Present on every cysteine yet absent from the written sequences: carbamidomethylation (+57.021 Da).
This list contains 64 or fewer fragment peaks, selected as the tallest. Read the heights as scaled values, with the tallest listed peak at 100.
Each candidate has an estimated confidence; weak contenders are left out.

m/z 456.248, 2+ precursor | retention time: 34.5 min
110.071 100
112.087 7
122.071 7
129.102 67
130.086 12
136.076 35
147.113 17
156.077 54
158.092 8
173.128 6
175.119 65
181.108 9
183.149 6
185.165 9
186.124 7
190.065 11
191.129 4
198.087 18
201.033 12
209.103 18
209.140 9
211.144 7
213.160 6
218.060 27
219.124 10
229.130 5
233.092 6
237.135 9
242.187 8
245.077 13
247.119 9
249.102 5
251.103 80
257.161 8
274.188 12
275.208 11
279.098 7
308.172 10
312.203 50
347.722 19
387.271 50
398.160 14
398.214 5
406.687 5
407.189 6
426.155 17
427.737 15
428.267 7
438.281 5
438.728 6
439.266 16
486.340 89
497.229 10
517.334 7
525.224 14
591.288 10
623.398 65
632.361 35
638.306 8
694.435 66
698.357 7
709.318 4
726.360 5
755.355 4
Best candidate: GCAHVIVR (99%)
Modifications: only the fixed ones
Molecular formula: C38H66N14O10S
Matched intensity: 58%
Bond coverage: 7 of 7
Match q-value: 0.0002
Precursor neutral mass: 910.481 Da
What each peak is:
110.071 100 immonium H
112.087 7 immonium R-NH3
122.071 7 unknown
129.102 67 unknown
130.086 12 unknown
136.076 35 unknown
147.113 17 unknown
156.077 54 unknown
158.092 8 y1-NH3
173.128 6 unknown
175.119 65 y1
181.108 9 internal-AH-CO
183.149 6 unknown
185.165 9 internal-VI-CO
186.124 7 unknown
190.065 11 a2
191.129 4 unknown
198.087 18 unknown
201.033 12 unknown
209.103 18 internal-AH
209.140 9 internal-HV-CO
211.144 7 unknown
213.160 6 internal-VI
218.060 27 b2
219.124 10 unknown
229.130 5 unknown
233.092 6 unknown
237.135 9 internal-HV
242.187 8 unknown
245.077 13 unknown
247.119 9 unknown
249.102 5 unknown
251.103 80 unknown
257.161 8 y2-NH3
274.188 12 y2
275.208 11 unknown
279.098 7 unknown
308.172 10 internal-AHV
312.203 50 y5^2
347.722 19 y6^2
387.271 50 y3
398.160 14 a4
398.214 5 unknown
406.687 5 unknown
407.189 6 unknown
426.155 17 b4
427.737 15 y7^2
428.267 7 unknown
438.281 5 unknown
438.728 6 unknown
439.266 16 unknown
486.340 89 y4
497.229 10 a5
517.334 7 unknown
525.224 14 b5
591.288 10 unknown
623.398 65 y5
632.361 35 unknown
638.306 8 b6
694.435 66 y6
698.357 7 unknown
709.318 4 unknown
726.360 5 unknown
755.355 4 unknown

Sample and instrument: Enzymatic digestion was performed using trypsin. Fragmentation by HCD; spectra measured on Orbitrap Exploris 480.